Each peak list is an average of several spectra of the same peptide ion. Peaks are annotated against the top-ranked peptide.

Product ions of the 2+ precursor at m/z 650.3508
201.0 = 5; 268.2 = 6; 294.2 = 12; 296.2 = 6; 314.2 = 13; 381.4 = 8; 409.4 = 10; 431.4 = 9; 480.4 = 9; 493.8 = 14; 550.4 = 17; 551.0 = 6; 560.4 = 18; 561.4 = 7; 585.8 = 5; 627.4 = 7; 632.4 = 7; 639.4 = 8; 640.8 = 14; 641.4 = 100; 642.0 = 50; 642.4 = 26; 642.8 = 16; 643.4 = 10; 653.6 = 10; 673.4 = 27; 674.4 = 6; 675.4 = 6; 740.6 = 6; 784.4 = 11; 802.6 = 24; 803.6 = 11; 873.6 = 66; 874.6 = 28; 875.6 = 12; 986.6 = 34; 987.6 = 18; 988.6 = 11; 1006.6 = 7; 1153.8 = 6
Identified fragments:
precursor-H2O++	641.4
y7	873.6
y8	986.6
y7 isotope	874.6
y5	673.4
y6	802.6
y8 isotope	987.6
y4	560.4
y9++	550.4
y8++	493.8
b3	314.2
y2	294.2
y6-H2O	784.4
y6 isotope	803.6
b4-H2O	409.4
b5-H2O	480.4
y3	431.4
b6	627.4
b9	1006.6
y4 isotope	561.4
b3-H2O	296.2
b7	740.6
y5 isotope	674.4
b2	201.0
y10++	585.8
Sequences that fit:
- EAIIAEIEHFK | very high
Modifications: none

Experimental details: Sample: Danio rerio. Fragmentation = CID. Low-resolution MS/MS; allow 0.5 m/z on fragment masses.